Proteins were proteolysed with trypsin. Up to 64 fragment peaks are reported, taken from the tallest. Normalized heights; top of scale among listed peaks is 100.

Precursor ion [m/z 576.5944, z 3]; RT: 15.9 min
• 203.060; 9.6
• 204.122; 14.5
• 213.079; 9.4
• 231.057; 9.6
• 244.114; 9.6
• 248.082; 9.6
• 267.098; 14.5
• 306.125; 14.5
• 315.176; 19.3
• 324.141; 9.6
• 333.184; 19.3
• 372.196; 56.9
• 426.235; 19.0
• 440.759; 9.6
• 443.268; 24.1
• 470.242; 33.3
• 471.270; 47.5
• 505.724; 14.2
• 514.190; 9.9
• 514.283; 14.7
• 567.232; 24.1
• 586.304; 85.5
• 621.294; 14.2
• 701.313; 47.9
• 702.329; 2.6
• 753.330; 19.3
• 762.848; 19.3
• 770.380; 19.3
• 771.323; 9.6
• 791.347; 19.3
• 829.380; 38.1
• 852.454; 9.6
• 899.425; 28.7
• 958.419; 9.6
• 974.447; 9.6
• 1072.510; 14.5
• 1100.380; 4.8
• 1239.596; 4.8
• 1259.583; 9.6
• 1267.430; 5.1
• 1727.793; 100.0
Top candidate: RSAGVDDQENWHEGK
ID confidence: confident, 99%
Bonds covered: 12 of 14 | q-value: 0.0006 | Measured neutral mass: 1726.761 Da | Residues whose order the peaks leave open: R1-A3
Ions assigned:
• 203.060; 9.6 (none)
• 204.122; 14.5 (none)
• 213.079; 9.4 (none)
• 231.057; 9.6 (none)
• 244.114; 9.6 (none)
• 248.082; 9.6 (none)
• 267.098; 14.5 (none)
• 306.125; 14.5 (none)
• 315.176; 19.3 (b3+)
• 324.141; 9.6 (none)
• 333.184; 19.3 (y3+)
• 372.196; 56.9 (b4+)
• 426.235; 19.0 (none)
• 440.759; 9.6 (none)
• 443.268; 24.1 (none)
• 470.242; 33.3 (y4+)
• 471.270; 47.5 (b5+)
• 505.724; 14.2 (y8-NH3++)
• 514.190; 9.9 (none)
• 514.283; 14.7 (none)
• 567.232; 24.1 (internal ENWH)
• 586.304; 85.5 (b6+)
• 621.294; 14.2 (b11-NH3++)
• 701.313; 47.9 (b7+)
• 702.329; 2.6 (none)
• 753.330; 19.3 (y6-NH3+)
• 762.848; 19.3 (b13++)
• 770.380; 19.3 (y6+)
• 771.323; 9.6 (none)
• 791.347; 19.3 (b14++)
• 829.380; 38.1 (b8+)
• 852.454; 9.6 (none)
• 899.425; 28.7 (y7+)
• 958.419; 9.6 (b9+)
• 974.447; 9.6 (none)
• 1072.510; 14.5 (b10+)
• 1100.380; 4.8 (none)
• 1239.596; 4.8 (none)
• 1259.583; 9.6 (none)
• 1267.430; 5.1 (none)
• 1727.793; 100.0 (precursor+)